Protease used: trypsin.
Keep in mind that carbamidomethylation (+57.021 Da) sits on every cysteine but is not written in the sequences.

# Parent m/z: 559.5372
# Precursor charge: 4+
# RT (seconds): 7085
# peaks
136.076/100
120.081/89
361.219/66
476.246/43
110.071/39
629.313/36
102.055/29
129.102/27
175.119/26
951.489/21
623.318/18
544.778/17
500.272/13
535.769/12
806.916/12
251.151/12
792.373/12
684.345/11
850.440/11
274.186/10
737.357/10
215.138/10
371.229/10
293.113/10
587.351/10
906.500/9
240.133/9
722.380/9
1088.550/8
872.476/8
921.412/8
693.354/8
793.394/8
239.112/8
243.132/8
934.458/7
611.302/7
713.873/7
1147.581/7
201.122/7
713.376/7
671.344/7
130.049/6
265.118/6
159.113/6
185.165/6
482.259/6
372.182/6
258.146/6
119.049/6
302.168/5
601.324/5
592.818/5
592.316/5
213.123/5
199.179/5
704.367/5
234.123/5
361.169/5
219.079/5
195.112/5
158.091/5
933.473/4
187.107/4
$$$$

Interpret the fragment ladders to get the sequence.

The uncharged mass of the precursor at m/z 559.5372 (4+) is 2234.120 Da.

y ions in order from the C-terminus, measured from water plus a proton (19.018):
y1 175.119: +156.101 = R
y2 274.186: +99.067 = V
y3 361.219: +87.033 = S
y4 476.246: +115.027 = D
y5 623.318: +147.072 = F
y6 737.357: +114.039 = N
y7 850.440: +113.083 = L/I
y8 951.489: +101.049 = T
y9 1088.550: +137.061 = H
MH+ minus the last y ion: 1146.58 = a gap (residues unknown)

b series from the N-terminal end, starting value H+ (1.007):
b2 258.146: +257.139 = a gap consistent with E + K, or R + T
b3 371.229: +113.083 = L/I
b4 500.272: +129.043 = E
b5 629.313: +129.041 = E
b6 792.373: +163.060 = Y
b7 921.412: +129.039 = E
b9 1147.581: +226.169 = a mass that would fit L/I + L/I

That gives [257.139]LEEYE[226.169]HTLNFDSVR; these steps do not settle the rest. Any L could be I.

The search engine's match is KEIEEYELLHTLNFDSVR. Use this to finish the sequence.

Gap 257.139 -> KE (257.138)
Gap 226.169 -> LL (226.168)
Its calculated mass is 2234.122 Da, and the precursor gives 2234.120.

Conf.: near certain, 99%
Annotation:
102.055: imm. E
110.071: imm. H
120.081: imm. F
136.076: imm. Y
158.091: y1-NH3
159.113: int SV-CO
175.119: y1
187.107: int SV
215.138: int TL
239.112: int HT
240.133: b2-H2O
243.132: int EI
251.151: int LH
258.146: b2
265.118: int EY-CO
274.186: y2
293.113: int EY
361.219: y3
371.229: b3
476.246: y4
482.259: b4-H2O
500.272: b4
535.769: y9-H2O^2+
544.778: y9^2+
592.316: y10-H2O^2+
592.818: y10-H2O^2+ 13C
601.324: y10^2+
611.302: b5-H2O
623.318: y5
629.313: b5
684.345: b11-H2O^2+
693.354: b11^2+
713.376: y12-H2O^2+
713.873: y12-NH3^2+
722.380: y12^2+
737.357: y6
792.373: b6
806.916: b13^2+
850.440: y7
921.412: b7
933.473: y8-H2O
934.458: y8-NH3
951.489: y8
1088.550: y9
1147.581: b9